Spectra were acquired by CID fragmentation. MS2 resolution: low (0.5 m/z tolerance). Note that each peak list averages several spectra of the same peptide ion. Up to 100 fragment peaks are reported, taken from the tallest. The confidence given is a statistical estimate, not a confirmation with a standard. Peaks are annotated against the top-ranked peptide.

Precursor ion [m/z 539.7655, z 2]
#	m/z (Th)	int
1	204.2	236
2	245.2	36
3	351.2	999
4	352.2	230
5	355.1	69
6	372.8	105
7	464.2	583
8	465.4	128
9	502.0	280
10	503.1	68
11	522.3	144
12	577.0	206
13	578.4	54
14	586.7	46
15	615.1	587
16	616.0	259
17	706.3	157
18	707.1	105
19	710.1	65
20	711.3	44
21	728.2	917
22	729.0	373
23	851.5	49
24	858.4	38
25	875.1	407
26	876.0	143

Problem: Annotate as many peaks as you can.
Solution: y2 +GK at 204.2; y3 +F at 351.2; y4 +L at 464.2; y5 +L at 577.0; y6 +E at 706.3; b3 +C(pyrocam)TQ at 372.8; b4 +E at 502.0; b5 +L at 615.1; b6 +L at 728.2; b7 +F at 875.1; b3-H2O at 355.1; b6-H2O at 710.1; b7-NH3 at 858.4; y3 isotope at 352.2; y4 isotope at 465.4; b4 isotope at 503.1; b5 isotope at 616.0; b7 isotope at 876.0

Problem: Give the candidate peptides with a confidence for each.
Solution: C(pyrocam)TQELLFGK
Estimated probability: 99%

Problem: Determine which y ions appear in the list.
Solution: y2, y3, y4, y5 and y6.

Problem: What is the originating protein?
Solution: Aspartate aminotransferase (aspC, P00509), residues 77 to 85.